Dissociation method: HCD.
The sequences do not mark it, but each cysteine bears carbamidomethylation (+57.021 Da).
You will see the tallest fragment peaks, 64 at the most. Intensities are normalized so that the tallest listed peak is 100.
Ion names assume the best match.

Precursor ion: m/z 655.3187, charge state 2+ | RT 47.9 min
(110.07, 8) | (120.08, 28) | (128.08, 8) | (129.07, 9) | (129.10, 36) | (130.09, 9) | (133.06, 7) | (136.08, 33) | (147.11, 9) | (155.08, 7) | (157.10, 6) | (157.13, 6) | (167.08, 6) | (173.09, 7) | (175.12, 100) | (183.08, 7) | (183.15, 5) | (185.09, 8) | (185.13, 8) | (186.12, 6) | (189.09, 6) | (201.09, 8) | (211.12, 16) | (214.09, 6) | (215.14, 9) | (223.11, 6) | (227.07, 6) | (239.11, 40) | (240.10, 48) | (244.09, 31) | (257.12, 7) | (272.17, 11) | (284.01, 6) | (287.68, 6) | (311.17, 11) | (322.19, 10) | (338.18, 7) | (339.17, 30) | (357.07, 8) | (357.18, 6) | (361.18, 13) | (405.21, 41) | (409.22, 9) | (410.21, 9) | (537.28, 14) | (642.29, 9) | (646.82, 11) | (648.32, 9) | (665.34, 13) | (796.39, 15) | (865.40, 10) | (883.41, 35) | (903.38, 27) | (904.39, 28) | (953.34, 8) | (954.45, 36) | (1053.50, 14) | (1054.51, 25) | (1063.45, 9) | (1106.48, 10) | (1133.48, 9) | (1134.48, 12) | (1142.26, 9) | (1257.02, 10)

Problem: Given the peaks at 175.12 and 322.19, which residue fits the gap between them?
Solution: Difference 147.07, in line with phenylalanine (F) (residue mass 147.07).

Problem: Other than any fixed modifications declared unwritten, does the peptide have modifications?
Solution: The answer is no.

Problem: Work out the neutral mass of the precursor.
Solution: First m/z − 1.00728, then × 2: 1308.623 Da.

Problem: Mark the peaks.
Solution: 175.12 is y(1) | 240.10 is b(2)-NH3 | 239.11 is b(2)-H2O | 954.45 is y(8) | 883.41 is y(7) | 339.17 is b(3)-NH3 | 120.08 is Imm-F | 537.28 is y(4) | 665.34 is y(5) | 322.19 is y(2) | 865.40 is y(7)-H2O | 409.22 is b(4)-H2O | 410.21 is b(4)-NH3 | 338.18 is b(3)-H2O | 257.12 is b(2)

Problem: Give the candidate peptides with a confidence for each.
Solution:
1. QQVASMQSQFR (99%)

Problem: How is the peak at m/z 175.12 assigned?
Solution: The ion y(1) gives the peak at m/z 175.12; it corresponds to the last residue (R), charge 1+.